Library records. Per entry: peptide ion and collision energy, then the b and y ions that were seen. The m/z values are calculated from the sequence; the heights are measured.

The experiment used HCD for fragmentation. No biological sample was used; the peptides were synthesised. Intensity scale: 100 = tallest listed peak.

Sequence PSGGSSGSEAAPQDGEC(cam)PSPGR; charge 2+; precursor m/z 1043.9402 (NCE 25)
175.119 3 "y1"
185.092 1 "b2"
242.114 2 "b3"
299.135 2 "b4"
329.193 18 "y3"
386.167 7 "b5"
416.225 1 "y4"
473.199 4 "b6"
513.278 21 "y5"
530.221 2 "b7"
600.259 2 "y11^2"
617.253 4 "b8"
673.309 15 "y6"
746.295 12 "b9"
802.351 2 "y7"
817.332 19 "b10"
859.373 36 "y8"
888.369 64 "b11"
894.876 1 "y18^2"
923.387 2 "y19^2"
951.898 7 "y20^2"
974.400 7 "y9"
995.414 3 "y21^2"
1102.458 2 "y10"
1113.481 4 "b13"
1199.511 100 "y11"
1228.508 20 "b14"
1270.548 21 "y12"
1341.585 14 "y13"
1414.572 6 "b16"
1470.628 4 "y14"
1557.660 3 "y15"
1574.602 5 "b17"
1614.681 4 "y16"
1701.713 3 "y17"
1758.687 2 "b19"

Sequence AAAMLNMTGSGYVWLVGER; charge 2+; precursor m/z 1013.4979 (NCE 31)
143.081 13 "b2"
175.119 24 "y1"
214.119 65 "b3"
345.159 23 "b4"
361.183 45 "y3"
458.243 9 "b5"
460.251 30 "y4"
572.286 10 "b6"
573.336 24 "y5"
703.327 10 "b7"
759.415 36 "y6"
858.483 13 "y7"
1021.547 12 "y8"
1078.568 31 "y9"
1165.600 22 "y10"
1222.621 88 "y11"
1323.669 100 "y12"
1454.710 47 "y13"
1568.753 72 "y14"
1681.837 18 "y15"

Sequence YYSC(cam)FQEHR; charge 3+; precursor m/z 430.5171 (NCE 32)
175.119 100 "y1"
312.178 22 "y2"
327.134 7 "b2"
358.677 7 "y5^2"
438.693 15 "y6^2"
441.220 22 "y3"
482.209 16 "y7^2"
569.279 38 "y4"
716.347 56 "y5"
876.378 9 "y6"
963.410 7 "y7"

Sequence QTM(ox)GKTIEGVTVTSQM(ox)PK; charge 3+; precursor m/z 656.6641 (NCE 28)
147.113 2 "y1"
230.114 8 "b2"
244.166 10 "y2"
354.173 6 "y6^2"
391.201 6 "y3"
403.707 3 "y7^2"
454.231 3 "y8^2"
481.734 7 "b9^2"
519.260 7 "y4"
531.268 8 "b10^2"
532.276 2 "y10^2"
581.792 10 "b11^2"
606.292 32 "y5"
707.339 100 "y6"
806.408 40 "y7"
869.939 8 "y16^2"
905.440 3 "b8"
907.455 55 "y8"
920.463 5 "y17^2"
962.461 5 "b9"
1061.530 6 "b10"
1063.545 7 "y10"

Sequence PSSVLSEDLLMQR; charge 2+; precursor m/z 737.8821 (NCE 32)
175.119 7 "y1"
185.092 18 "b2"
272.124 27 "b3"
303.178 5 "y2"
371.193 28 "b4"
434.218 12 "y3"
484.277 8 "b5"
547.302 10 "y4"
552.790 1 "y9^2"
571.309 2 "b6"
660.386 27 "y5"
700.351 1 "b7"
775.413 20 "y6"
815.378 3 "b8"
904.456 24 "y7"
928.462 1 "b9"
991.488 100 "y8"
1041.546 1 "b10"
1104.572 75 "y9"
1203.640 14 "y10"
1290.672 25 "y11"
1377.704 19 "y12"

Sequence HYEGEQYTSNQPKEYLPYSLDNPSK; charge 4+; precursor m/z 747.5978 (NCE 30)
147.113 11 "y1"
234.145 5 "y2"
301.130 22 "b2"
331.198 26 "y3"
430.172 8 "b3"
445.241 18 "y4"
487.194 7 "b4"
510.753 88 "y9^2"
560.267 30 "y5"
616.236 17 "b5"
669.273 6 "b11^2"
673.352 21 "y6"
744.295 39 "b6"
748.699 25 "y19^3"
760.384 100 "y7"
846.368 58 "b14^2"
907.358 17 "b7"
923.447 40 "y8"
927.900 44 "b15^2"
984.442 19 "b16^2"
1008.406 12 "b8"
1020.500 80 "y9"
1095.438 7 "b9"
1209.481 8 "b10"
1337.539 34 "b11"

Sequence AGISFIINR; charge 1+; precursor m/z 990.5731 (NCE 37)
175.119 100 "y1"
242.150 25 "b3"
289.162 17 "y2"
329.182 22 "b4"
402.246 25 "y3"
476.250 66 "b5"
589.334 14 "b6"

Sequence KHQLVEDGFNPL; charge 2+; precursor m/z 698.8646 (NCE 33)
132.102 1 "y1"
229.155 100 "y2"
266.161 4 "b2"
343.198 4 "y3"
394.220 4 "b3"
425.725 1 "b7^2"
454.235 2 "b8^2"
507.304 3 "b4"
527.769 1 "b9^2"
584.791 3 "b10^2"
606.372 5 "b5"
633.317 1 "b11^2"
735.415 3 "b6"
791.357 1 "y7"
850.442 4 "b7"
907.463 3 "b8"
1054.532 5 "b9"
1168.575 10 "b10"

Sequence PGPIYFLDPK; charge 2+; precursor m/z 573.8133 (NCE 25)
147.113 3 "y1"
155.081 9 "b2"
244.166 100 "y2"
252.134 1 "b3"
310.176 1 "y5^2"
359.193 2 "y3"
365.218 8 "b4"
472.277 2 "y4"
496.776 23 "y8^2"
525.287 5 "y9^2"
528.282 5 "b5"
619.345 5 "y5"
675.350 3 "b6"
782.408 10 "y6"
788.434 3 "b7"
895.492 2 "y7"
903.461 51 "b8"
992.545 7 "y8"
1049.567 8 "y9"